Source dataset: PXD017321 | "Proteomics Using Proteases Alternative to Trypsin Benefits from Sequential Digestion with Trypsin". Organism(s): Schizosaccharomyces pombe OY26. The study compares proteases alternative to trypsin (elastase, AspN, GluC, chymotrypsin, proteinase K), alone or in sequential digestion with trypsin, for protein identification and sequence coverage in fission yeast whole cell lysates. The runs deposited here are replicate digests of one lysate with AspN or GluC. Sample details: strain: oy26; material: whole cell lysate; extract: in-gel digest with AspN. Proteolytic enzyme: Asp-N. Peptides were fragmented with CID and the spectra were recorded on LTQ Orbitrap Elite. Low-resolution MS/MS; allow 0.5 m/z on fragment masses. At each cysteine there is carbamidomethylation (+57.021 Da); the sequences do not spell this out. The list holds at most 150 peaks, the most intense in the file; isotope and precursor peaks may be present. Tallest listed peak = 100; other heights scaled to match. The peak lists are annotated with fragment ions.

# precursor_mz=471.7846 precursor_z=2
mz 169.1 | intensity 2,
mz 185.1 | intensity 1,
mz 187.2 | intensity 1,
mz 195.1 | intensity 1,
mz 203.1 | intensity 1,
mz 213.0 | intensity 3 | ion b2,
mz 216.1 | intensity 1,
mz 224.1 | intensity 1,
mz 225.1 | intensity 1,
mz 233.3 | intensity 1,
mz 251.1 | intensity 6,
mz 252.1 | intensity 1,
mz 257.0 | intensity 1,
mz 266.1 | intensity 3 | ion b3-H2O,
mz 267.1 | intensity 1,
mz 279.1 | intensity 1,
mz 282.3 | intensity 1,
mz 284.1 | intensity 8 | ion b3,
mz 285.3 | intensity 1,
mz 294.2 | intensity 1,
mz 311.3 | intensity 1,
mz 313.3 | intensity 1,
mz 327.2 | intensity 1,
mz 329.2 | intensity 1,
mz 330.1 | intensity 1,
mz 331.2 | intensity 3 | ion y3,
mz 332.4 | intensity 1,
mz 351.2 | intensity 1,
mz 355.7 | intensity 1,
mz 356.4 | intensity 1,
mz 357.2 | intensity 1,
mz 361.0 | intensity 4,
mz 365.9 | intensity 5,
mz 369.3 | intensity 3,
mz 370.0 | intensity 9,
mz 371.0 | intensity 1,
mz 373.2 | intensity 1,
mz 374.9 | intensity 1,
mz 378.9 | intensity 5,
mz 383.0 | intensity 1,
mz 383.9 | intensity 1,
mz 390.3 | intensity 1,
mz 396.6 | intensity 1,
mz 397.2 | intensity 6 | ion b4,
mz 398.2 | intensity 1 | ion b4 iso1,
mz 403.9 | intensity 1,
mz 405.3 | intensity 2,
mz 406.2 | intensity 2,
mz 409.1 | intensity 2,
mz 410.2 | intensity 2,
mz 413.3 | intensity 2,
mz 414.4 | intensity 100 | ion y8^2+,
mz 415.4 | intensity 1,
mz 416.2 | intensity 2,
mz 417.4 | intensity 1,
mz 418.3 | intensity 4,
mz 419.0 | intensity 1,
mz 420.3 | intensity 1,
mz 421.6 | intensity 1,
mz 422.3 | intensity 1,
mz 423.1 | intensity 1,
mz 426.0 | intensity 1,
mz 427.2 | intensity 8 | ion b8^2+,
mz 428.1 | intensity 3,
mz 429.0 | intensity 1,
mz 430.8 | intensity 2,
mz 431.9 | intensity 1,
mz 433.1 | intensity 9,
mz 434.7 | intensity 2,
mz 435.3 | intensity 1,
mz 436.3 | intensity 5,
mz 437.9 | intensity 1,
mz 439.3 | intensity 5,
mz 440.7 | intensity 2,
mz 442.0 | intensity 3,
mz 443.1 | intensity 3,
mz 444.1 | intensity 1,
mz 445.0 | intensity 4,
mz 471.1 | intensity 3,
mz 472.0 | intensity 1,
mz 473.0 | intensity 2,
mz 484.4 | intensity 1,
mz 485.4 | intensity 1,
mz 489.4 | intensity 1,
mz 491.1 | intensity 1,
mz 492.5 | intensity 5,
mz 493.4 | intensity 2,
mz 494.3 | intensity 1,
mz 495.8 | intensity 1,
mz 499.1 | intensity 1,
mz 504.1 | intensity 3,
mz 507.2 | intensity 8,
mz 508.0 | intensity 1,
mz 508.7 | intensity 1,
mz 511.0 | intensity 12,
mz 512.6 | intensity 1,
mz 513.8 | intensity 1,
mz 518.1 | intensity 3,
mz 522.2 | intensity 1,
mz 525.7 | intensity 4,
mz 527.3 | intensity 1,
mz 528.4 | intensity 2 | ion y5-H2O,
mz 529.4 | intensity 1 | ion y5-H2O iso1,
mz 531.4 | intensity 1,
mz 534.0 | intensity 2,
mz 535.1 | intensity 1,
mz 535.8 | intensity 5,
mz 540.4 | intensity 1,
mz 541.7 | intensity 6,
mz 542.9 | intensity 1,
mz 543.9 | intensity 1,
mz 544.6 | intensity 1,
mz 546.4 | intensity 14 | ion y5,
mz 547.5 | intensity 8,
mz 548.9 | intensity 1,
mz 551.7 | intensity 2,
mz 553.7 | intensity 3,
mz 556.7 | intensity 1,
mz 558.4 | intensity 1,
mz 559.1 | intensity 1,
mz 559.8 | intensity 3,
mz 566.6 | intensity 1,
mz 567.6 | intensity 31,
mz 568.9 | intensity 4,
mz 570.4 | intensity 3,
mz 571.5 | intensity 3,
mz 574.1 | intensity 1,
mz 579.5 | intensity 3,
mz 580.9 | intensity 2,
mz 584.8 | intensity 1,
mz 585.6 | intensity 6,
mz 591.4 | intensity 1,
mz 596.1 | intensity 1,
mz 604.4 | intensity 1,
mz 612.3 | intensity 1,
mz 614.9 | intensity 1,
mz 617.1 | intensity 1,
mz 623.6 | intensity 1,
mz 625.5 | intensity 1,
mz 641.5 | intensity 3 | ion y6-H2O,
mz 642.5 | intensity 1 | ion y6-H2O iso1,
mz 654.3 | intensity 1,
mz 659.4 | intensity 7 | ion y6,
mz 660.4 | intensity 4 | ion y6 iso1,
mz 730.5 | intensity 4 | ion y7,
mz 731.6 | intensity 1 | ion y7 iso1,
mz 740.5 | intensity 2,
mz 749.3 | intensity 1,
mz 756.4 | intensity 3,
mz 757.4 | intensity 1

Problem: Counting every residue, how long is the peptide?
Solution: Number of residues: 9.

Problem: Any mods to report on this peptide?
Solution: No, there is none to report.

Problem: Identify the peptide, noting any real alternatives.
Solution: {"DPAISKKLA": 0.99}

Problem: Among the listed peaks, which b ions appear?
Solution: b2, b3, b4 and b8.

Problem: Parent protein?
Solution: 40 kDa peptidyl-prolyl cis-trans isomerase (wis2, Q11004), residues 326 to 334.

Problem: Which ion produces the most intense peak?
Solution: m/z: 414.4 | Ion: y8^2+ | Description: the last 8 residues (PAISKKLA), charge 2+

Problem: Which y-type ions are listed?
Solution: y3, y5, y6, y7 and y8.